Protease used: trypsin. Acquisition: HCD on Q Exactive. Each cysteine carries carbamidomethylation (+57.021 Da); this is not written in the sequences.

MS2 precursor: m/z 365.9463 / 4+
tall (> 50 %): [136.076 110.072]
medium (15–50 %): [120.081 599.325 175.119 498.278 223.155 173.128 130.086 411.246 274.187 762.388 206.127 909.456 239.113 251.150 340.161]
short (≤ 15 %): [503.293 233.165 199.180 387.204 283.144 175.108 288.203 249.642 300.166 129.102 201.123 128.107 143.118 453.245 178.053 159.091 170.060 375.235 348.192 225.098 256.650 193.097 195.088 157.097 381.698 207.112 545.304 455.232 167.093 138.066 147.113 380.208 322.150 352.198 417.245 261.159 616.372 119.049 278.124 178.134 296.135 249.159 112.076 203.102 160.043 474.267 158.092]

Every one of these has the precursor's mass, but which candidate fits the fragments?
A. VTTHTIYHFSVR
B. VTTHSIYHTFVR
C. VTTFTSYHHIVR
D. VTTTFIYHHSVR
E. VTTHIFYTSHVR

E
b and y ions matched in the spectrum: 4 for A, 4 for B, 4 for C, 6 for D and 14 for E.

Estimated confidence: 99%
Labelled peaks: y1+ at 175.119 | y2+ at 274.187 | y3+ at 411.246 | y3++ at 206.127 | y4+ at 498.278 | y4++ at 249.642 | y5+ at 599.325 | y5++ at 300.166 | y6+ at 762.388 | y6++ at 381.698 | y7+ at 909.456 | y7++ at 455.232 | y9+++ at 387.204 | b2+ at 201.123 | y1-NH3+ at 158.092 | a2+ at 173.128 | internal-TT-CO at 175.108 | internal-TT at 203.102 | internal-HI-CO at 223.155 | internal-SH at 225.098 | internal-IF-CO at 233.165 | internal-TH at 239.113 | internal-HI at 251.150 | internal-IF at 261.159 | internal-TTH-H2O at 322.150 | internal-TTH at 340.161 | internal-THI at 352.198 | internal-TTHI at 453.245 | imm. H at 110.072 | imm. F at 120.081 | imm. Y at 136.076